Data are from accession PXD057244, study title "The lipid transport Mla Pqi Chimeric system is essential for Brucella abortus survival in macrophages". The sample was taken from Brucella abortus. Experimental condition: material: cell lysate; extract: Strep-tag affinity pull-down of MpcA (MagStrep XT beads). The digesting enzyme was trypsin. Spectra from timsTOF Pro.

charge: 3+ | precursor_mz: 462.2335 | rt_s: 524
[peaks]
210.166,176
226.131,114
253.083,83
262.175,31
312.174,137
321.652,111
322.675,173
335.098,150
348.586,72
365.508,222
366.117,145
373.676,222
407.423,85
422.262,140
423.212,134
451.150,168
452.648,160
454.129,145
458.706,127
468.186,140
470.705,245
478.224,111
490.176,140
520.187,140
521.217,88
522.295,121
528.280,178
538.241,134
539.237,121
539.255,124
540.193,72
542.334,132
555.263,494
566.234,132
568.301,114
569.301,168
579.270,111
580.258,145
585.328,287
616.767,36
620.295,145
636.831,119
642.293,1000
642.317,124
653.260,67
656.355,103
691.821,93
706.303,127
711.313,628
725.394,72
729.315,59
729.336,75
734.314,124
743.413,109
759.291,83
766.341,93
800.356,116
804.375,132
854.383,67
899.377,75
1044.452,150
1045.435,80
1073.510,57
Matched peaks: 312.17 y2 +HR | 555.26 y4 +NE | 642.29 y5 +S | 321.65 y5^2+ | 729.34 y6 +S | 800.36 y7 +A | 1044.45 y9 +ED | 579.27 y10^2+ +L | 585.33 b5 | 656.36 b6 +A | 1073.51 b10 | 423.21 y3-H2O | 538.24 y4-NH3 | 711.31 y6-H2O | 620.30 y11-NH3^2+ | 568.30 b5-NH3 | 725.39 b7-H2O | 468.19 SNEH internal
Leading candidate: KVLEDASSNEHR - 0.99
Theoretical neutral mass: 1383.6743 Da; Precursor mass error: +3.2 ppm; Matched intensity: 42%; Cleavages seen: 7 of 11; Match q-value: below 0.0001; From protein: ATP synthase epsilon chain (atpC, Q57B89); Species: Brucella abortus; Precursor neutral mass: 1383.679 Da